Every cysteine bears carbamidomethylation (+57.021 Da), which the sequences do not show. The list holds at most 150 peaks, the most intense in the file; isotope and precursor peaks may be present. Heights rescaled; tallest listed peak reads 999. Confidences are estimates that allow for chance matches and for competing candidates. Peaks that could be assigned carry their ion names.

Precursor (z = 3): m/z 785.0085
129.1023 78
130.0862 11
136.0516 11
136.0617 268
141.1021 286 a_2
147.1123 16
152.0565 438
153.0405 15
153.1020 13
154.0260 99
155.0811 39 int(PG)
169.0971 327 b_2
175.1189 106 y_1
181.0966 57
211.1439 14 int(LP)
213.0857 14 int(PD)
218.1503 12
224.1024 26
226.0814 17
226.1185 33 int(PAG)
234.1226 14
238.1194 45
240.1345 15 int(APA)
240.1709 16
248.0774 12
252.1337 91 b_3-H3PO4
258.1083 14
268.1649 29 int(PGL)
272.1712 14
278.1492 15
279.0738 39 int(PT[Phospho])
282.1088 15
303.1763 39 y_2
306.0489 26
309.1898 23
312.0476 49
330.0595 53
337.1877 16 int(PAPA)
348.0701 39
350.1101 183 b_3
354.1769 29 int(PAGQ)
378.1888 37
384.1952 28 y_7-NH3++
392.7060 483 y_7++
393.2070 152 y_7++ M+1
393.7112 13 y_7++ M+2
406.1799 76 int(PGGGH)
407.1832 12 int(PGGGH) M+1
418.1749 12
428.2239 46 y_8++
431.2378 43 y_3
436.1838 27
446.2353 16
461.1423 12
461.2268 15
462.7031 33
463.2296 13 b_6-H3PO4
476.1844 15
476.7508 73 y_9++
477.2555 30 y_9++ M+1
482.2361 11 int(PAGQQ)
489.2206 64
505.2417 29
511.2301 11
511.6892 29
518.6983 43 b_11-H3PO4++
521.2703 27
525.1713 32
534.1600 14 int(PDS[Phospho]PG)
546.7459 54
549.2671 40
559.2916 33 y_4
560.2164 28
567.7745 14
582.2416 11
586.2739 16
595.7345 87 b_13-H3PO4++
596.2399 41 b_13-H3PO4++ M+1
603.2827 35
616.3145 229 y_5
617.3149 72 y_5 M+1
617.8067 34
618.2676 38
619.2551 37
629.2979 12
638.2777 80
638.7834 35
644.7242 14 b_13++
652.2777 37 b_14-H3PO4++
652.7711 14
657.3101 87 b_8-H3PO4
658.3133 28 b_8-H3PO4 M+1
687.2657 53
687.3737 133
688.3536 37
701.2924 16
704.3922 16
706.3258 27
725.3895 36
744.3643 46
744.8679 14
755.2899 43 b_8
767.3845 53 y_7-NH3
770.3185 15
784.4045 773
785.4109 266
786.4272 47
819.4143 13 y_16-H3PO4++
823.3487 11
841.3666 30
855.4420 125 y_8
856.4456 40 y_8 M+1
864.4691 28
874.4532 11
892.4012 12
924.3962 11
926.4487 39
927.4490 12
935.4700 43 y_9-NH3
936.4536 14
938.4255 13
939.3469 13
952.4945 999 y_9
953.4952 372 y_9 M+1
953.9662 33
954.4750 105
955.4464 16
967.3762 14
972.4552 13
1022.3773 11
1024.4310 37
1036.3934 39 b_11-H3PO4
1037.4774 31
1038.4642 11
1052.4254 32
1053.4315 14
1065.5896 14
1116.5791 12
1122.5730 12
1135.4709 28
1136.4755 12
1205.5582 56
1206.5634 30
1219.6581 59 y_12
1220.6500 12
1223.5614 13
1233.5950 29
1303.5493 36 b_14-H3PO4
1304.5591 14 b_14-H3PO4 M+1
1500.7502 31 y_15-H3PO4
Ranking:
#1 APT[Phospho]PGGGHPDS[Phospho]PGLPAPAGQQQR - very strong
Calculated mass: 2352.0049 Da | Error: -0.5 ppm | Backbone bonds with an ion: 13 of 22 | From protein: Amyloid-beta A4 precursor protein-binding family A member 1 (Apba1, B2RUJ5) | Protein positions: 307-329 | Species: Mus musculus

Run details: This one is from Mus musculus. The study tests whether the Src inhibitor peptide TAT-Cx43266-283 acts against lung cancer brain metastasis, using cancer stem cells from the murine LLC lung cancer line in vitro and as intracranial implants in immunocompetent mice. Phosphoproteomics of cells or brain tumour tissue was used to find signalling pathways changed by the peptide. Lysis in 8 M urea/HEPES with phosphatase inhibitors, reduction with DTT, alkylation with iodoacetamide, immobilized trypsin digestion, AssayMAP Bravo desalting and TiO2 phosphopeptide enrichment; LC-MS/MS on a Q Exactive. Conditions of this sample: extract: phosphopeptides (titanium dioxide enrichment). Protein digestion was performed with trypsin. Source instrument: Q Exactive.